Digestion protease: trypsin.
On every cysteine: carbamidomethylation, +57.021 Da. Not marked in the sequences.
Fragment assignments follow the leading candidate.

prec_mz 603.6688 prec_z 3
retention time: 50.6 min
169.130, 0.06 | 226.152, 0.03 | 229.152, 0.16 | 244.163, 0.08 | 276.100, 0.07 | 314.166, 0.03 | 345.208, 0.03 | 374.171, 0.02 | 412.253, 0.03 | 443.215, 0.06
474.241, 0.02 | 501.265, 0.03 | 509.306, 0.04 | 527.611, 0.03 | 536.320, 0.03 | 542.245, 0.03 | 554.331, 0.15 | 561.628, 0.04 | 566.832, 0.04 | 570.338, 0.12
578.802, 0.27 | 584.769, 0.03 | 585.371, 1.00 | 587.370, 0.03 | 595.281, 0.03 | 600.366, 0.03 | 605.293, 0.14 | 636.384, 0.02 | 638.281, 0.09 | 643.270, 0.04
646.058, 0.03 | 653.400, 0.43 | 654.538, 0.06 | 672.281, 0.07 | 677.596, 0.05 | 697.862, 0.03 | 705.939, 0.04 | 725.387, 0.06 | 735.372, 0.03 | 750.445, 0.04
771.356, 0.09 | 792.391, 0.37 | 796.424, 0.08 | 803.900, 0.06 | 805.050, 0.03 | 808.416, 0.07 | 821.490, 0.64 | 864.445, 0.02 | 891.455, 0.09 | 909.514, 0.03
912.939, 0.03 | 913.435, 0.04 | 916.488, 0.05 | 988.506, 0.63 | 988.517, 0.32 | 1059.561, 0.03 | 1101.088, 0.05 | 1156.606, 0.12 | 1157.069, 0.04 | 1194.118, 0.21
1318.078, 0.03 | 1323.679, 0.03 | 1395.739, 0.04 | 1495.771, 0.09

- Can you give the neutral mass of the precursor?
  The m/z less the proton mass (1.00728), all multiplied by 3, is 1807.985 Da.

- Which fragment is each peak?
  226.152	b2
244.163	y2
345.208	y3
509.306	b10++
536.320	b5-H2O
554.331	b5
578.802	y11++
636.384	b6-NH3
653.400	b6
735.372	y6
750.445	b7
792.391	y7
821.490	b8
891.455	y8
988.506	y9
1059.561	y10
1156.606	y11

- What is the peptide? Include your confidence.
  KPINTVPAPVGNFETPK
Confidence in the match: 98%
Competing matches: n/a

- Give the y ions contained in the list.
  y2, y3, y6, y7, y8, y9, y10 and y11.

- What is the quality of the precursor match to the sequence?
  Against the calculated m/z of 603.6684, the error is +0.7 ppm.

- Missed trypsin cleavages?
  No.